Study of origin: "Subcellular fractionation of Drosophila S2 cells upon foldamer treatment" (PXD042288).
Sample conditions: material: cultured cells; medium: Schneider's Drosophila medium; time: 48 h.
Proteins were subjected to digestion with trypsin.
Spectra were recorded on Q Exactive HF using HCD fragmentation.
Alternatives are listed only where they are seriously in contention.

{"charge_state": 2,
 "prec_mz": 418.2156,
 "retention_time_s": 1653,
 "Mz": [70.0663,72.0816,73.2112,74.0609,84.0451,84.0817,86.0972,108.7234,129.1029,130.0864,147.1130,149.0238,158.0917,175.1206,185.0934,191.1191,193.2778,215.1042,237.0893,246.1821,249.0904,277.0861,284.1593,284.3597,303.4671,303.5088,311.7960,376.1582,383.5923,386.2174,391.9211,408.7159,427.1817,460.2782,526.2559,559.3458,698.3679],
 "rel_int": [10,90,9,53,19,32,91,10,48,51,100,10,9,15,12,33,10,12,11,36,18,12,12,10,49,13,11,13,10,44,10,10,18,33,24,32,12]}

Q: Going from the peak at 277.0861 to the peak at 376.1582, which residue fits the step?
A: The difference is 99.0721, which corresponds to valine (V), residue mass 99.0684.

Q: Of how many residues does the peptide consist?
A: A total of 7 residues.

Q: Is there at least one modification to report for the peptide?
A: Yes, it carries oxidation on M1.

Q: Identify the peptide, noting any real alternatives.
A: M[Oxidation]EVDVVK
Conf.: secure

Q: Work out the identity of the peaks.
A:
| m/z | ion |
|---|---|
| 147.1130 | y1+ |
| 72.0816 | imm V |
| 130.0864 | y1-NH3+ |
| 129.1029 | y1-H2O+ |
| 386.2174 | prec-CH4SO++ |
| 246.1821 | y2+ |
| 460.2782 | y4+ |
| 84.0817 | imm K-NH3 |
| 559.3458 | y5+ |
| 526.2559 | b5-CH4SO+ |
| 84.0451 | imm E-H2O |
| 427.1817 | b4-CH4SO+ |
| 249.0904 | a2+ |
| 376.1582 | b3+ |
| 277.0861 | b2+ |

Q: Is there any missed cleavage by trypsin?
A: None were missed.

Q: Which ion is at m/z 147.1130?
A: m/z 147.1130: y1+, the last residue (K), charge 1+.

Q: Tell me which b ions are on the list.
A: b2 and b3.